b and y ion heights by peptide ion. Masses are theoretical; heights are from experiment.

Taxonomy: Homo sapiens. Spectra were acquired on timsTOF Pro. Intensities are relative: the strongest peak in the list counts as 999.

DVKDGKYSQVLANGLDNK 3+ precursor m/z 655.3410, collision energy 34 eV
261.156	433	y2
376.183	187	y3
422.730	554	y8^2
447.222	54	b8^2
489.267	999	y4
511.251	722	b9^2
546.288	379	y5
560.785	686	b10^2
617.327	590	b11^2
643.341	373	b6
660.331	156	y6
661.341	361	y12^2
731.368	518	y7
811.413	439	y15^2
844.452	283	y8
875.460	493	y16^2
893.436	205	b8
943.521	397	y9
1120.563	307	b10

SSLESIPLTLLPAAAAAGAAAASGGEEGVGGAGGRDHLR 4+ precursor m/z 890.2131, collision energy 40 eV
417.198	999	b4
425.262	766	y3
504.230	452	b5
617.314	581	b6
805.885	616	y17^2
827.451	356	b8
841.404	404	y18^2
881.470	157	y8
928.499	329	b9
947.959	732	y21^2
976.470	472	y22^2
1047.507	438	y24^2
1118.544	581	y26^2
1154.667	356	b11
1202.589	568	y28^2
1315.673	657	y30^2
1322.757	390	b13

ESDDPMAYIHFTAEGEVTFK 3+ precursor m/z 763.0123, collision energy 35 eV
332.109	690	b3
447.136	556	b4
491.248	896	y9^2
633.312	999	y11^2
680.361	536	y6
771.385	309	y13^2
806.904	741	y14^2
809.404	628	y7
872.424	700	y15^2
880.441	494	y8
920.951	979	y16^2
978.464	865	y17^2
981.489	876	y9
1035.978	865	y18^2
1079.494	649	y19^2
1128.557	196	y10
1265.616	536	y11
1378.700	463	y12

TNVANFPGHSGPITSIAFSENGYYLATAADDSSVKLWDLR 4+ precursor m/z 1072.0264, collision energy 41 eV
216.098	806	b2
315.166	175	b3
386.203	736	b4
589.309	438	y4
646.823	526	b13^2
647.315	237	b6
702.859	517	y12^2
740.863	999	b15^2
788.902	535	y14^2
797.405	639	b16^2
824.420	824	y15^2
832.923	946	b17^2
906.457	859	b18^2
962.494	938	y17^2
1016.589	430	y8
1071.516	938	b21^2
1072.537	990	y19^2
1129.558	648	y20^2
1181.559	675	b23^2
1194.079	605	y21^2
1237.595	798	y22^2
1311.130	771	y23^2
1346.648	210	y24^2
1404.712	517	y12

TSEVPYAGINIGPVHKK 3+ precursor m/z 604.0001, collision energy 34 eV
318.130	504	b3
412.267	613	y3
417.198	613	b4
446.772	336	y8^2
511.335	702	y4
531.825	969	y10^2
567.343	633	y11^2
608.388	554	y5
648.875	999	y12^2
665.409	712	y6
697.401	544	y13^2
746.935	870	y14^2
748.351	772	b7
778.493	574	y7
892.536	860	y8
1005.620	653	y9
1062.642	524	y10
1133.679	653	y11
1393.795	455	y13

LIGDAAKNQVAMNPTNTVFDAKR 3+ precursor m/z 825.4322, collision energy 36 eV
418.735	682	y7^2
505.785	703	b10^2
541.304	723	b11^2
574.807	324	y10^2
631.828	496	y11^2
636.346	565	y5
663.845	462	b13^2
697.348	813	y12^2
735.415	393	y6
782.401	282	y14^2
783.436	310	b8
819.917	999	b16^2
836.462	227	y7
870.441	434	b17^2
911.495	400	b9
919.975	523	b18^2
950.505	172	y8
1003.018	510	y18^2
1010.563	785	b10
1038.536	579	y19^2
1051.553	634	y9
1081.600	372	b11
1124.561	531	y21^2
1148.606	785	y10
1212.641	234	b12
1326.683	358	b13

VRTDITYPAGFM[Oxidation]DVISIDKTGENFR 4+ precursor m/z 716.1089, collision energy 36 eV
585.336	369	b5
686.383	672	b6
723.342	730	y6
747.383	764	y13^2
849.446	613	b7
851.437	185	y7
922.946	999	y16^2
958.465	705	y17^2
966.464	655	y8
1006.991	579	y18^2
1079.548	92	y9
1279.664	218	y11
1378.733	76	y12

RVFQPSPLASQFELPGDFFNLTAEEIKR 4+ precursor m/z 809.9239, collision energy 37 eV
266.156	298	b4^2
358.198	363	b6^2
373.214	304	y6^2
403.245	101	b3
406.724	419	b7^2
416.298	160	y3
463.266	279	b8^2
498.785	293	b9^2
531.304	619	b4
537.301	160	y9^2
542.301	267	b10^2
545.341	107	y4
606.330	236	b11^2
674.383	242	y5
679.864	214	b12^2
684.370	273	y11^2
715.389	295	b6
744.386	281	b13^2
745.420	312	y6
770.394	144	y13^2
800.928	267	b14^2
818.920	999	y14^2
846.468	115	y7
849.454	132	b15^2
875.462	256	y15^2
925.525	242	b8
939.983	270	y16^2
959.552	194	y8
996.562	141	b9
1013.518	189	y17^2
1073.595	273	y9
1077.547	253	y18^2
1121.063	245	y19^2
1139.568	175	b20^2
1156.582	220	y20^2
1211.653	34	b11
1220.663	138	y10
1261.650	203	y22^2
1367.732	144	y11